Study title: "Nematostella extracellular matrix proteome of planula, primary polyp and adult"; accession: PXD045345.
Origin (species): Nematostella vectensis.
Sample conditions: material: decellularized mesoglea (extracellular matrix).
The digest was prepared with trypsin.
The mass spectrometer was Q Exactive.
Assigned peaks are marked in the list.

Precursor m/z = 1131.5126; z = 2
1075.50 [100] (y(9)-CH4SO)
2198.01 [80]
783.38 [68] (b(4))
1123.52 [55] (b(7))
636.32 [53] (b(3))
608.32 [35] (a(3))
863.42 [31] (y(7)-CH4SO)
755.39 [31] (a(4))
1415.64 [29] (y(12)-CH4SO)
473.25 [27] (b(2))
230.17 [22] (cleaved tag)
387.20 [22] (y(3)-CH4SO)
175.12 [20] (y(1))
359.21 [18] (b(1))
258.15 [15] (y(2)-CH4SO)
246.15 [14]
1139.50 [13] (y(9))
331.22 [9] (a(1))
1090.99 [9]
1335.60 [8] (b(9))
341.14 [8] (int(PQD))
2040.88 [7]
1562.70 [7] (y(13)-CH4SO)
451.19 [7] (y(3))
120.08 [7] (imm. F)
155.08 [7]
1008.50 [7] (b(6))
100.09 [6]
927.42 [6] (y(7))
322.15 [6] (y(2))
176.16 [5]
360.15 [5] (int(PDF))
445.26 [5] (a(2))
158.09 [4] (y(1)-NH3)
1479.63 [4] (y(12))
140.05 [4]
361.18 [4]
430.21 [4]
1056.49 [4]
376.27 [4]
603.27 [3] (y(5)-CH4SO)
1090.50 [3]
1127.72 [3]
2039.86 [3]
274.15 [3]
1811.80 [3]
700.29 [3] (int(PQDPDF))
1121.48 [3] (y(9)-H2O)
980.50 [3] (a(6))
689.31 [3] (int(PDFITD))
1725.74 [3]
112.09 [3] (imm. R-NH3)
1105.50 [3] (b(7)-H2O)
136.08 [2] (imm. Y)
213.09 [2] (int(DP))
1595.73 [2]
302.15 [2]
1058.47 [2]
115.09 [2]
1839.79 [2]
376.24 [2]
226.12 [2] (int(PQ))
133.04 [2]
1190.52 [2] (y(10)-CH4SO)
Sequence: (+229.16)-ENYFPQDPDFITDEM(+15.99)R
Probability correct: 99%
Molecular formula: C97[13C]4H145N22[15N]O34S | Intensity explained: 78% | Cleavages seen: 10 of 15 | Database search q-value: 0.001 | Organism: Nematostella vectensis